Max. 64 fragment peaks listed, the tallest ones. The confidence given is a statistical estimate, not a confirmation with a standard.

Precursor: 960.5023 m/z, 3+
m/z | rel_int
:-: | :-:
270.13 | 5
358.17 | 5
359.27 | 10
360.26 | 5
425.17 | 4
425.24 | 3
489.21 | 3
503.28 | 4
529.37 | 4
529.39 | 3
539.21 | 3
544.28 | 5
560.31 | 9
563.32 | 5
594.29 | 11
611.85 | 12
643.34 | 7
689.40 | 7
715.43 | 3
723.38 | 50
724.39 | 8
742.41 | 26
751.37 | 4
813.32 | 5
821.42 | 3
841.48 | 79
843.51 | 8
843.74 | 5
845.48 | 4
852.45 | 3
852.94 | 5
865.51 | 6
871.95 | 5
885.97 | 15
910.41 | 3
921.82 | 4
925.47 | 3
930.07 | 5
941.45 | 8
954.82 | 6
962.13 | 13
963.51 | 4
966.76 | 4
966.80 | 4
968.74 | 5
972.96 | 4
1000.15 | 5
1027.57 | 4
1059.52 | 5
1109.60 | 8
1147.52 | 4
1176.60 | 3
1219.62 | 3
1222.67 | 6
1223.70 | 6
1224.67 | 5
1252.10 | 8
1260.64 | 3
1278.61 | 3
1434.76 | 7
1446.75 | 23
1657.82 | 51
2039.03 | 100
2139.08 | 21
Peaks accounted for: y3 at 359.27 | y5 at 529.37 | y6 at 689.40 | y7 at 852.45 | y10^2 at 560.31 | y14^2 at 723.38 | y16 at 1657.82 | y17^2 at 885.97 | y20 at 2039.03 | b5 at 544.28 | b6 at 643.34 | b7 at 742.41 | b8 at 841.48 | b11 at 1109.60 | b12 at 1222.67 | b14 at 1434.76 | y9-NH3^2 at 503.28 | b7-H2O at 724.39 | parent-NH3^3 at 954.82 | int. PPY at 358.17 | int. PDPN[Deamidated] at 425.17 | int. PDPN[Deamidated]GG at 539.21 | int. PGNLPD at 594.29
Best candidate: VPPYSVVVPGNLPDPN[Deamidated]GGPGLYC[Carbamidomethyl]AVIVK
Confidence in the match: 80%
Other possibilities: none of these - 20%

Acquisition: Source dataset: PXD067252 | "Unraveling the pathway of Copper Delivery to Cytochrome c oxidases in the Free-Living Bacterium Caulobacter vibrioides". The sample material stems from Caulobacter vibrioides NA1000. The sample: strain: NA1000; material: whole cells. Digestion was done with trypsin. Data acquired on timsTOF Pro.